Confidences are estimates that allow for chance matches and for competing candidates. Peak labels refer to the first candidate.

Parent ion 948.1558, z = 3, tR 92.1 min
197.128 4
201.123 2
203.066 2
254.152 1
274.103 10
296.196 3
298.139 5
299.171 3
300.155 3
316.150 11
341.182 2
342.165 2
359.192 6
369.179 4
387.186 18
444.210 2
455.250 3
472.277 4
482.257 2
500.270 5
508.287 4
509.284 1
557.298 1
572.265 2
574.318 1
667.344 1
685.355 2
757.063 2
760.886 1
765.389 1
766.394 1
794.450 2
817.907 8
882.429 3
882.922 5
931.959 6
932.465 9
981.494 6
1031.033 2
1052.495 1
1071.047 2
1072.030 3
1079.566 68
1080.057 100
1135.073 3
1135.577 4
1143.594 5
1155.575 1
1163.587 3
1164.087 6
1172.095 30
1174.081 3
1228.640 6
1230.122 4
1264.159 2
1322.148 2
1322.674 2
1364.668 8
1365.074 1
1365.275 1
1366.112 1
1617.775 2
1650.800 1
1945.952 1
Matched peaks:
y4 508.287
y7 765.389
y14 1364.668
y15^2+ 760.886
y16^2+ 817.907
y17^2+ 882.429
y18^2+ 931.959
y19^2+ 981.494
y20^2+ 1031.033
y21^2+ 1079.566
y22^2+ 1143.594
y23^2+ 1172.095
y24^2+ 1228.640
y25^2+ 1264.159
b2 201.123
b3 316.150
b4 387.186
b5 500.270
b6 557.298
b7 685.355
y16-NH3 1617.775
y21-NH3^2+ 1071.047
y22-NH3^2+ 1135.073
y23-NH3^2+ 1163.587
b3-H2O 298.139
b4-H2O 369.179
b5-H2O 482.257
b7-H2O 667.344
a4 359.192
a5 472.277
int(PV) 197.128
int(SD) 203.066
int(SDA) 274.103
int(PVV) 296.196
int(LGQ) 299.171
int(DAL) 300.155
y18^2+ isotope 932.465
y22-NH3^2+ isotope 1135.577
y23-NH3^2+ isotope 1164.087
Top candidate: LSDALGQPVVVENRPGASGMVGAEYVAR
Posterior probability: 99%
Modifications: none; Chemical formula: C122H200N36O40S; Calculated mass: 2841.4443 Da; Error: +0.4 ppm; Explained intensity: 64%; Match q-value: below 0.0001; Taxon: Cupriavidus metallidurans; Residues the ladder does not order: L1-S2, P15-V21, G22-E24, Y25-R28

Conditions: The sample material stems from Cupriavidus metallidurans CH34. Recorded for this sample: medium: Tris-buffered mineral salt medium with sodium gluconate. Protease for the digest: trypsin. MS/MS on Orbitrap Exploris 480, fragmentation by HCD.